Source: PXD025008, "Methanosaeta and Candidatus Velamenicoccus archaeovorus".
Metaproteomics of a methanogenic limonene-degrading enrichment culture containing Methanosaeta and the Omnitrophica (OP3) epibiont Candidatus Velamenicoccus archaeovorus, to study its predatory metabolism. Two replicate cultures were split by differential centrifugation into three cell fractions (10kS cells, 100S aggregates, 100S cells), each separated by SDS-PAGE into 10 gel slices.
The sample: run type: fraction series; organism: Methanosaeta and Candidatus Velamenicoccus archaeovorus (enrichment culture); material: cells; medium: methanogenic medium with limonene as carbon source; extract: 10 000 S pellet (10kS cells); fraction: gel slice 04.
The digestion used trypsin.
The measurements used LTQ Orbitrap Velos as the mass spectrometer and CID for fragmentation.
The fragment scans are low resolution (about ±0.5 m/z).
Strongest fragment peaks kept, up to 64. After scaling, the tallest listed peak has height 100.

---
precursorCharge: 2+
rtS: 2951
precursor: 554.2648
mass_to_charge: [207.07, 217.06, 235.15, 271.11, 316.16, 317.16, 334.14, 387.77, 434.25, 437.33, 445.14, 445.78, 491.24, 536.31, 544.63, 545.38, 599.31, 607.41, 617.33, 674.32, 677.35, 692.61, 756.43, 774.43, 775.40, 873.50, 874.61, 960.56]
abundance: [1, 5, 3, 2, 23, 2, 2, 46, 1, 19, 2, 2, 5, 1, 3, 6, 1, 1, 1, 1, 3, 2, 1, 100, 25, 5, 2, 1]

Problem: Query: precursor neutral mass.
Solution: The expression (m/z − 1.00728) × 2 evaluates to 1106.515 Da.

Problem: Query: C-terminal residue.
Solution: Arginine, i.e. R.

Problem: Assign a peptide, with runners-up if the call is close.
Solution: {"FSVPWGSGDR": "99%"}

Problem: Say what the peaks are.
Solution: 434.25 y4; 491.24 y5; 677.35 y6; 774.43 y7; 387.77 y7++; 873.50 y8; 437.33 y8++; 235.15 b2; 334.14 b3; 617.33 b5; 756.43 y7-H2O; 217.06 b2-H2O; 316.16 b3-H2O; 599.31 b5-H2O; 545.38 precursor-H2O++; 775.40 y7 isotope; 874.61 y8 isotope

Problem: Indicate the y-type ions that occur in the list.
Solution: y4, y5, y6, y7 and y8.

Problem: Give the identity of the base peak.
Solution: m/z 774.43 corresponds to y7, i.e. the last 7 residues (PWGSGDR), charge 1+.

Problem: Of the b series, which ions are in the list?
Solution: b2, b3 and b5.

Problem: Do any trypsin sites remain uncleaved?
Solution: Zero.